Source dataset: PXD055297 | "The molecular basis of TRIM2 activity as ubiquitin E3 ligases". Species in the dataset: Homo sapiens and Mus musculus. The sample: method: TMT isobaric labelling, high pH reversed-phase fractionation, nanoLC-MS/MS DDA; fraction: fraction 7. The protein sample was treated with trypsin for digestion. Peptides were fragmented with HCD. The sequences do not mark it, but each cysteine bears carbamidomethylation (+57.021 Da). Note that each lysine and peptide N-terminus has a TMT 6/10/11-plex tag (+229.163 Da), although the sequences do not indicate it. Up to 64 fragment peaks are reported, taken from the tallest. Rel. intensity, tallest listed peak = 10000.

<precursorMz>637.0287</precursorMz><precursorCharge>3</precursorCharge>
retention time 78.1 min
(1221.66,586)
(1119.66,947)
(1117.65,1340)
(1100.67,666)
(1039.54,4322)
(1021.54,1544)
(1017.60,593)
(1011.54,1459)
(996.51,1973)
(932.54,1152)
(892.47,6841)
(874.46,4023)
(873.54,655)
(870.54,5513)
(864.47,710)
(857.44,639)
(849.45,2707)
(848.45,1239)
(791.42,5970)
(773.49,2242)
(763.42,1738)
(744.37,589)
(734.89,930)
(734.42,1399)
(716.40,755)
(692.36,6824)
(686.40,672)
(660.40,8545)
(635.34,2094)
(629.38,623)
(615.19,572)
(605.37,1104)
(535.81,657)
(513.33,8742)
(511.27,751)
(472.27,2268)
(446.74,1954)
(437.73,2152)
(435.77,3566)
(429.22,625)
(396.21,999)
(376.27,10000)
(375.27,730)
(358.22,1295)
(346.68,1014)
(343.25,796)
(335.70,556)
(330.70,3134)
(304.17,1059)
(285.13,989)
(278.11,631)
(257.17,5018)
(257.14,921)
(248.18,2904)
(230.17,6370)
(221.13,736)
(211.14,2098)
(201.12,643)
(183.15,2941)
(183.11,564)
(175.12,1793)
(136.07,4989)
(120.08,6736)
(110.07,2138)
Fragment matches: 376.27 = y1 | 513.33 = y2 | 257.17 = y2^2 | 660.40 = y3 | 330.70 = y3^2 | 773.49 = y4 | 870.54 = y5 | 435.77 = y5^2 | 1017.60 = y6 | 358.22 = b1 | 472.27 = b2 | 635.34 = b3 | 692.36 = b4 | 791.42 = b5 | 892.47 = b6 | 1039.54 = b7 | 874.46 = b6-H2O | 1021.54 = b7-H2O | 763.42 = a5 | 864.47 = a6 | 1011.54 = a7 | 183.11 = internal-VT-H2O | 183.15 = internal-PI-CO | 201.12 = internal-VT | 211.14 = internal-PI | 257.14 = internal-FH-CO | 278.11 = internal-NY | 285.13 = internal-FH | 110.07 = Imm-H | 120.08 = Imm-F | 136.07 = Imm-Y | 230.17 = tag ion
Interpretation: QNYGVTFPIFHK - 99%
Molecular formula: C86[13C]8H139N19[15N]2O21
Theoretical neutral mass: 1908.0663 Da
Mass error: -1.1 ppm
From protein: Probable glutathione peroxidase 8 (Gpx8, Q9D7B7)
Protein positions: 128-139
Taxon: Mus musculus
Residues whose order the peaks leave open: none